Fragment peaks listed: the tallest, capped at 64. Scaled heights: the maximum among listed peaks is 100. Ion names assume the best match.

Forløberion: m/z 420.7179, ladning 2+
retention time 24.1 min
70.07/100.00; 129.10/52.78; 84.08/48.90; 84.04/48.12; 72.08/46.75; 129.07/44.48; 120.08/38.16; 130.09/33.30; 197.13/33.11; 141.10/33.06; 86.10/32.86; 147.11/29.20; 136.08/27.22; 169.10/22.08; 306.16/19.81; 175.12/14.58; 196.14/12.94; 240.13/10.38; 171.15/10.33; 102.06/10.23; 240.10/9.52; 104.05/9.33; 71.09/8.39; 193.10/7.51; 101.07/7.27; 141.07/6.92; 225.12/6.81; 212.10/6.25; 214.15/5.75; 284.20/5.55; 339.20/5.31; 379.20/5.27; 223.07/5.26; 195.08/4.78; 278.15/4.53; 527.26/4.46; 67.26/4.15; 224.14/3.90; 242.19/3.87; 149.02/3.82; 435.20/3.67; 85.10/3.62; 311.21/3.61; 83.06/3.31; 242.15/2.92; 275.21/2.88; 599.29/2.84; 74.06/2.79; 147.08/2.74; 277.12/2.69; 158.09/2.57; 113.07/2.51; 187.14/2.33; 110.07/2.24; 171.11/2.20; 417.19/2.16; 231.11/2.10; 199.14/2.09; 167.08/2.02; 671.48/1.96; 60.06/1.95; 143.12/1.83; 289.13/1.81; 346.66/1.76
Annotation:
74.06  T immonium
84.04  Q-17 immonium
84.08  K-17 immonium
86.10  L/I immonium
101.07  a1
104.05  M immonium
129.10  y1-18
130.09  y1-17
136.08  Y immonium
147.11  y1
214.15  a2
224.14  b2-18
225.12  b2-17
242.15  b2
278.15  y2
379.20  y3
599.29  y5
Shortlist:
1. QLGYTMK, probability 95%
Modifications: none; Formula: C37H61N9O11S; Calculated mass: 839.4211 Da; Precursor error: +0.1 ppm; Cleavages seen: 4 of 6; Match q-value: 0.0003; From protein: Homoserine dehydrogenase (BG04_1965, A0A0B6AKS9); Residues: 242-248

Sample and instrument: This sample is of Priestia megaterium NBRC 15308 = ATCC 14581 origin. Sample conditions: strain: NBRC 15308 (ATCC 14581). Digestion of the proteins employed trypsin. The instrument was Q Exactive.